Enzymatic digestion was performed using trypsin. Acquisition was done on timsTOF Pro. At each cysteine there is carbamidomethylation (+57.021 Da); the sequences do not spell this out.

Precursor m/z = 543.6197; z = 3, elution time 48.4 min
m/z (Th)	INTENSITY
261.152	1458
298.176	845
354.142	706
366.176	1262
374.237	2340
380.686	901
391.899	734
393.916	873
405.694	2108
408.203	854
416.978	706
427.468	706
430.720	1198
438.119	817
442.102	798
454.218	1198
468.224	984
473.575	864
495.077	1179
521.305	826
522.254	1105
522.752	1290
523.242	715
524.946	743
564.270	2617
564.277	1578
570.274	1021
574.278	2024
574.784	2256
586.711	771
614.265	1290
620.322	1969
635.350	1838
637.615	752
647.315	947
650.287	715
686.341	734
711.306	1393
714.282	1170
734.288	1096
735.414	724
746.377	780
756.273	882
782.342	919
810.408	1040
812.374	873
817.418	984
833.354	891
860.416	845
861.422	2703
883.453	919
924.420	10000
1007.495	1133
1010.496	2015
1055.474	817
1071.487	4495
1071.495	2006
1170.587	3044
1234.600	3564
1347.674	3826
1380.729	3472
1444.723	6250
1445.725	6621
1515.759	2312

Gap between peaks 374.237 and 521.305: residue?
Subtraction gives 147.068, which matches the residue mass of phenylalanine (F) (147.068).

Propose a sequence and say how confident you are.
LAPLSHEM(+15.99)VNFINK
Confidence: near certain, 99%
Close rivals: none

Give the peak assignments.
261.152	y2
298.176	internal PLS
354.142	internal SHE
374.237	y3
521.305	y4
564.277	internal PLSHE
574.278	y9²⁺
574.784	y9²⁺ M+1
635.350	y5
1010.496	y8
1170.587	y10-CH4SO
1234.600	y10
1347.674	y11
1380.729	y12-CH4SO
1444.723	y12
1445.725	y12 M+1
1515.759	y13

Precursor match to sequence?
Calc. m/z 543.6203, error -1.2 ppm.

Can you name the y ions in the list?
y2, y3, y4, y5, y8, y9, y10, y11, y12 and y13.

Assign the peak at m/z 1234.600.
The ion observed at m/z 1234.600 is y10. It represents the last 10 residues (SHEMVNFINK), charge 1+.

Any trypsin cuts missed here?
None.